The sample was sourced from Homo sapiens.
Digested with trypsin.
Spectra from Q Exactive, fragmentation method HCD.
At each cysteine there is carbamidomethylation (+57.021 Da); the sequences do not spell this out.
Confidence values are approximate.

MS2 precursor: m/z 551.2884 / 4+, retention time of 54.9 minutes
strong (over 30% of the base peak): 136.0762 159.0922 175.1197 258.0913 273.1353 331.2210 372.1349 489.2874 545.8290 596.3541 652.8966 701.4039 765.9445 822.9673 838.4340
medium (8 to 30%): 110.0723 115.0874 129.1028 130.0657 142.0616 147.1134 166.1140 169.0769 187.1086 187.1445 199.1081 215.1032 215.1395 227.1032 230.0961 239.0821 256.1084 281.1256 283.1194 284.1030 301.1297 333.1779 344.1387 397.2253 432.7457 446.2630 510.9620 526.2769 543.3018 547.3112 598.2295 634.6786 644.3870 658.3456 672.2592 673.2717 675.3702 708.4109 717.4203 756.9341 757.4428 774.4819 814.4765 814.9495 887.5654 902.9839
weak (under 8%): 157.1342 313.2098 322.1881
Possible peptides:
1. NWPCNPELTLIAHLPDRR 0.99
Modified residues: only the fixed ones; Molecular formula: C97H152N30O27S; Calculated mass: 2201.1164 Da; Protein: Phosphoenolpyruvate carboxykinase, cytosolic [GTP] (PCK1, P35558); Organism: Homo sapiens; Specificity: one end was not made by the enzyme; Order taken from the database: N1-W2, H13-L14, P15-D16
Fragment annotation:
ion	m/z
a2	273.1353
y11++	652.8966
y10++	596.3541
y13++	765.9445
y2	331.2210
int(PCN)	372.1349
immonium W	159.0922
int(PC)	258.0913
y1	175.1197
y8++	489.2874
y14++	822.9673
y9++	545.8290
y15++	902.9839
int(PC-CO)	230.0961
b2	301.1297
y7++	432.7457
int(PE)	227.1032
b5	672.2592
y12++	717.4203
int(LT)	215.1395
int(LT-CO)	187.1445
b2-NH3	284.1030
int(PE-CO)	199.1081
y12-H2O++	708.4109
int(PCNPE)	598.2295
y4	543.3018
y16+++	634.6786
y13-H2O++ isotope	757.4428
y11-NH3++	644.3870
y4-NH3	526.2769
y13+++	510.9620
b2-H2O	283.1194
y6++	397.2253
y13-H2O++	756.9341
immonium H	110.0723
y2++	166.1140
y2-H2O	313.2098
int(IAH)	322.1881